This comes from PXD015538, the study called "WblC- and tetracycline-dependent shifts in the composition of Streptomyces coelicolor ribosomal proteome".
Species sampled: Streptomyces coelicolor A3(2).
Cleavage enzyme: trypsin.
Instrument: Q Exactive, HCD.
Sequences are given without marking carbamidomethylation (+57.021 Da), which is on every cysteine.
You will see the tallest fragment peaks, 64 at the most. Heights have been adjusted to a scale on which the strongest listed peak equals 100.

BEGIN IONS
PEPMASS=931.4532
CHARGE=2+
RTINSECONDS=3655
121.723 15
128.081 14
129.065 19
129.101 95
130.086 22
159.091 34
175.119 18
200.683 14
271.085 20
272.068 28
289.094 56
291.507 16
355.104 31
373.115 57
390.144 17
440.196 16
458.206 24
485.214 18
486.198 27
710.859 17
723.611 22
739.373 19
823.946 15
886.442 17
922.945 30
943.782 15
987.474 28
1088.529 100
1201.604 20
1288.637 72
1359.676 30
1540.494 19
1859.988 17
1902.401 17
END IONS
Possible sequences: {"QCTLASLTTFTYRGDK": "almost certain, 99%"}
Modifications: only the fixed ones
Formula: C80H128N22O27S
Calculated monoisotopic mass: 1860.9040 Da
Protein match: Phosphoglycerate mutase (SCO4470, Q9F2R9)
Protein positions: 184-199
Taxon: Streptomyces coelicolor
Neutral mass: 1860.892 Da
Peak identities: [(739.373, "y6"), (886.442, "y7"), (987.474, "y8"), (1088.529, "y9"), (1201.604, "y10"), (1288.637, "y11"), (1359.676, "y12"), (289.094, "b2"), (390.144, "b3"), (129.101, "y1-H2O"), (130.086, "y1-NH3"), (271.085, "b2-H2O"), (272.068, "b2-NH3"), (373.115, "b3-NH3"), (485.214, "b4-H2O"), (486.198, "b4-NH3"), (922.945, "prec-NH3²⁺")]